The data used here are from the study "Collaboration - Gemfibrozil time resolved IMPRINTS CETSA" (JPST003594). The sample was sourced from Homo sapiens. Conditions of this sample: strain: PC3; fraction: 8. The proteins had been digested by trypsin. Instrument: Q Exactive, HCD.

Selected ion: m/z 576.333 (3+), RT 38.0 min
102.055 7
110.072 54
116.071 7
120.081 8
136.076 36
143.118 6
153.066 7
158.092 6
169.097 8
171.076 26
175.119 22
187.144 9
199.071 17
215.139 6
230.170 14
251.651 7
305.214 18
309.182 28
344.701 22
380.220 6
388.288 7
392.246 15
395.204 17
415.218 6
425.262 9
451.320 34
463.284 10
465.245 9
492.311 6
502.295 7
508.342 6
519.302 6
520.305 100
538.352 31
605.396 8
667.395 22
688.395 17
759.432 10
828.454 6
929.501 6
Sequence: [TMTpro]-SQPAASTLESK[TMTpro]
Estimated confidence: 99%
Could also be: none close
Modified residues: a TMTpro tag on the N-terminus and a TMTpro tag on K11
Explained intensity: 43%
Observed mass: 1725.977 Da
Peaks accounted for: 102.055: E immonium, 305.214: intact tag, 392.246: b1, 451.320: y1, 492.311: a2, 502.295: b2-H2O, 520.305: b2, 538.352: y2, 667.395: y3, 688.395: b4, 759.432: b5, 828.454: b6-H2O, 929.501: b7-H2O